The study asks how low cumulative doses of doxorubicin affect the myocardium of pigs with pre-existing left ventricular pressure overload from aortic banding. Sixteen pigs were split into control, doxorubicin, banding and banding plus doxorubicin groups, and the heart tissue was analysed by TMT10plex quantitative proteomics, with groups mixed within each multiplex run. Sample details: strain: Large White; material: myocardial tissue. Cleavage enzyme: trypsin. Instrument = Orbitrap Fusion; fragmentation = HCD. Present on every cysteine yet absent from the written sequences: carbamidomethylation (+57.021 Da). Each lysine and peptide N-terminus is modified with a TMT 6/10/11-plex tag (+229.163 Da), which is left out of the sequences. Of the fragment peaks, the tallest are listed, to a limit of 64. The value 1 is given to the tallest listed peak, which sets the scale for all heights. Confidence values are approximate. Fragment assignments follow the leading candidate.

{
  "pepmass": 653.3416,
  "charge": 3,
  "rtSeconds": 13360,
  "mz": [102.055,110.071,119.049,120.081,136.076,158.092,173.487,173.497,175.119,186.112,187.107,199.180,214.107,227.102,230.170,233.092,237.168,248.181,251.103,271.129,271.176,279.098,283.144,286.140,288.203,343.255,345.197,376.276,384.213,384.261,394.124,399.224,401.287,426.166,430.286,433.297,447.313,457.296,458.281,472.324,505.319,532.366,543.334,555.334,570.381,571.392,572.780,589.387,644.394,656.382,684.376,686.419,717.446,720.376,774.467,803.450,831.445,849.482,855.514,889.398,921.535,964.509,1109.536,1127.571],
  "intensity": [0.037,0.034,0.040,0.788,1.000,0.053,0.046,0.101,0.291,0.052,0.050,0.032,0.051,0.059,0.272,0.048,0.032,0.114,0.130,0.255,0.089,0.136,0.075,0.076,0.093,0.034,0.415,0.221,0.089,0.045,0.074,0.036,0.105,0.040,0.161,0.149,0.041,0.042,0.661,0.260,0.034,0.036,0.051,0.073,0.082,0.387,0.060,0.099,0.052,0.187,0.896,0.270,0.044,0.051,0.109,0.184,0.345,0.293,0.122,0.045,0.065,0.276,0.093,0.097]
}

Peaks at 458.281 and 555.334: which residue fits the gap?
Observed difference: 97.053. Matching residue: proline (P). Residue mass: 97.053.

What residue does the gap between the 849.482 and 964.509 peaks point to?
Spacing 115.027 -> aspartate (D), residue mass 115.027.

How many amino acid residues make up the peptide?
It has 14 residues.

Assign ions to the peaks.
{"y1 +R": 175.119, "y2 +I": 288.203, "y3 +L": 401.287, "y4 +A": 472.324, "y5 +V": 571.392, "y6 +D": 686.419, "y7 +Y": 849.482, "y8 +D": 964.509, "y9 +Y": 1127.571, "b1 +D": 345.197, "b2 +I": 458.281, "b3 +P": 555.334, "b4 +E": 684.376, "b5 +F": 831.445, "b7 +YD": 1109.536, "y1-NH3": 158.092, "y2-NH3": 271.176, "y3-NH3": 384.261, "a2": 430.286, "a4": 656.382, "a5": 803.450, "PE internal": 227.102, "YD-CO internal": 251.103, "YD internal": 279.098, "DVA internal": 286.140, "DYD internal": 394.124, "DVAL internal": 399.224, "FYD internal": 426.166, "E immonium": 102.055, "F immonium": 120.081, "Y immonium": 136.076, "intact tag": 230.170}

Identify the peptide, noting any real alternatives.
DIPEFYDYDVALIR
Conf.: confident

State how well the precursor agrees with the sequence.
The calculated value is m/z 653.3418, and the resulting error is -0.3 ppm.